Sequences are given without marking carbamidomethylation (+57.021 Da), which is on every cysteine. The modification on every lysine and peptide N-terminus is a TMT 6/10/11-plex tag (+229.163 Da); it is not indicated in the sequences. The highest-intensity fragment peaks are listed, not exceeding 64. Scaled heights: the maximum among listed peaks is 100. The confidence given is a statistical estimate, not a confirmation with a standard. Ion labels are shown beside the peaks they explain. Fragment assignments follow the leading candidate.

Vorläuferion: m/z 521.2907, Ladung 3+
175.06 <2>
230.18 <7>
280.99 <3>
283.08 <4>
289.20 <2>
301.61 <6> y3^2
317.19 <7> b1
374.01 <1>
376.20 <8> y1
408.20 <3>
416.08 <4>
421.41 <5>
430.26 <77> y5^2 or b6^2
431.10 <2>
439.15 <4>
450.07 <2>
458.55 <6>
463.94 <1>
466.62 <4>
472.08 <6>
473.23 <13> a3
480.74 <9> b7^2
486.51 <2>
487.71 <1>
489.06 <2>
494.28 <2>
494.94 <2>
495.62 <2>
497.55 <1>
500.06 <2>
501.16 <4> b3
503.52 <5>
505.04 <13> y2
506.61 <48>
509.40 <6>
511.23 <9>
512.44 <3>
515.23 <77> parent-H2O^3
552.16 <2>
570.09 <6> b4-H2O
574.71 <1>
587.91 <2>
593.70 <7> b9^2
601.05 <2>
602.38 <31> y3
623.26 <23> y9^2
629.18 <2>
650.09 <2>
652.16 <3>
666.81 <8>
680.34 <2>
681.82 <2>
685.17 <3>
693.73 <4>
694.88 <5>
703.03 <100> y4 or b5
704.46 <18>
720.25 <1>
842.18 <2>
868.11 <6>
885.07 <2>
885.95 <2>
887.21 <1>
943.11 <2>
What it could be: {"SPSSDRTPEK": "near certain, 99%"}
Modified residues: only the fixed ones
Elemental formula: C60[13C]8H114N16[15N]2O23
Calculated mass: 1560.8513 Da
Mass error: -0.7 ppm
Cleavages seen: 5 of 9
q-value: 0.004
Precursor neutral mass: 1560.850 Da
Residues the ladder does not order: P2-S3, S4-T7

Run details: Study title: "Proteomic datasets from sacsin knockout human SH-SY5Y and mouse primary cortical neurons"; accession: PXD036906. The origin of the sample is Mus musculus. Peptides were generated by digestion with trypsin. Peptides were fragmented with CID. Fragment tolerance: 0.5 m/z.